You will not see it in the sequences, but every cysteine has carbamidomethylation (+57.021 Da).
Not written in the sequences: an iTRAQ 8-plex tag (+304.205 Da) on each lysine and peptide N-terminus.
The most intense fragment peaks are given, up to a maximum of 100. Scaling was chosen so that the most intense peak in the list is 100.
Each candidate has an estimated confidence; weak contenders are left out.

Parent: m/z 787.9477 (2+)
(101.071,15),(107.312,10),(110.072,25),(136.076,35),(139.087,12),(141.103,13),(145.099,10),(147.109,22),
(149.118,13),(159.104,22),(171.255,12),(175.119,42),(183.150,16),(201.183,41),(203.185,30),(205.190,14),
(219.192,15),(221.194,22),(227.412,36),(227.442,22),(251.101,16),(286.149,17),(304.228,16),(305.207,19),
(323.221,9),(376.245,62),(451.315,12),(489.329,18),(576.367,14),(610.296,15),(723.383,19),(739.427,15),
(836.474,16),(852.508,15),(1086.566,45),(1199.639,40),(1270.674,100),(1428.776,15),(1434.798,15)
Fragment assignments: 175.119 (y1 +R), 610.296 (y5), 723.383 (y6 +I), 836.474 (y7 +L), 1086.566 (y9 +SY), 1199.639 (y10 +I), 376.245 (b1 +A), 489.329 (b2 +I), 576.367 (b3 +S), 739.427 (b4 +Y), 852.508 (b5 +L), 286.149 (y2-NH3), 101.071 (immonium Q), 136.076 (immonium Y)
Best match: AISYLISGYQR [confident]
Modified residues: only the fixed ones
Elemental formula: C65[13C]7H115N18[15N]O20
Calculated monoisotopic mass: 1573.8771 Da
Error: +2.4 ppm
Explained intensity: 41%
Bonds covered: 7 of 10
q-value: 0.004
Neutral mass: 1573.881 Da

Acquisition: Species: Capra hircus. Protease: trypsin. The spectra were recorded on Q Exactive HF.